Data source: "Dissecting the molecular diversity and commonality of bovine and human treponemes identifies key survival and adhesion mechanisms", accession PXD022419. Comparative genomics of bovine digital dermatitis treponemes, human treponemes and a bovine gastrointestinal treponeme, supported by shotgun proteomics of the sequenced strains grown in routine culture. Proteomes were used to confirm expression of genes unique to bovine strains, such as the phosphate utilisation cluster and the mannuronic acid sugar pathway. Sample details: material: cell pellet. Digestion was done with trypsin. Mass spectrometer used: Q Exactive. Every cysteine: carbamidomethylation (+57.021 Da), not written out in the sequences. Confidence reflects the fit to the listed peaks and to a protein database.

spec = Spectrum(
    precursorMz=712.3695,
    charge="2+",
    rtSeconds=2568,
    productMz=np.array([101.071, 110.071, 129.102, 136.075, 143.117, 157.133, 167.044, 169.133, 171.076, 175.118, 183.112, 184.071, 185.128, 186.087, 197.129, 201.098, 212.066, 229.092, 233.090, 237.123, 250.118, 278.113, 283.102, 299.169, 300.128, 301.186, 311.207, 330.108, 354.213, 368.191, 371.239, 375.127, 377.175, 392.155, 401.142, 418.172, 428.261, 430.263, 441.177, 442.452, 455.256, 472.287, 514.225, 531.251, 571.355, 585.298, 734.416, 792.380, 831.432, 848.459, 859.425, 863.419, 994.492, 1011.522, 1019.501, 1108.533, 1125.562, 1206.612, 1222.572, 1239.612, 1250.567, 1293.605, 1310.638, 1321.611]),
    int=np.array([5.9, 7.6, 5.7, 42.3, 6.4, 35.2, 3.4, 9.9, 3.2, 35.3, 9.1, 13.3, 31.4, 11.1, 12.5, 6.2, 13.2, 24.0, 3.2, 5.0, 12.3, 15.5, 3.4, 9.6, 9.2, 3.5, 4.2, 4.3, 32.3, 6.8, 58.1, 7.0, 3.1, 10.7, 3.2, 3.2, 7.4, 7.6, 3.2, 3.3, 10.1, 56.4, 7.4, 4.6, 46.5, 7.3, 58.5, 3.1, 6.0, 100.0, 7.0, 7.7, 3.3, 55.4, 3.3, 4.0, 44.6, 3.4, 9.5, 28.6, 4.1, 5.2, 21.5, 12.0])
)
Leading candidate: IANNYNYVTPVR, almost certain
Mods: none
Formula: C64H98N18O19
Monoisotopic mass: 1422.7256 Da
Precursor mass error: -0.8 ppm
Bonds covered: 10 of 11
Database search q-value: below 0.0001
From protein: HEAT repeat domain-containing protein (HMPREF9195_01524, A0AA87NPX7)
Order taken from the database: P10-V11
Fragment ions:
* 848.459 = y7
* 734.416 = y6
* 371.239 = y3
* 472.287 = y4
* 1011.522 = y8
* 571.355 = y5
* 1125.562 = y9
* 136.075 = Y immonium
* 175.118 = y1
* 157.133 = a2
* 354.213 = y3-17
* 185.128 = b2
* 1239.612 = y10
* 229.092 = internal-NN
* 1310.638 = y11
* 278.113 = internal-NY
* 197.129 = internal-PV
* 250.118 = internal-NY-28
* 186.087 = internal-AN
* 392.155 = internal-NNY
* 455.256 = y4-17
* 169.133 = internal-PV-28
* 299.169 = b3
* 1222.572 = y10-17
* 300.128 = internal-ANN
* 201.098 = internal-NN-28
* 831.432 = y7-17
* 1293.605 = y11-17
* 1108.533 = y9-17
* 994.492 = y8-17
* 441.177 = internal-YNY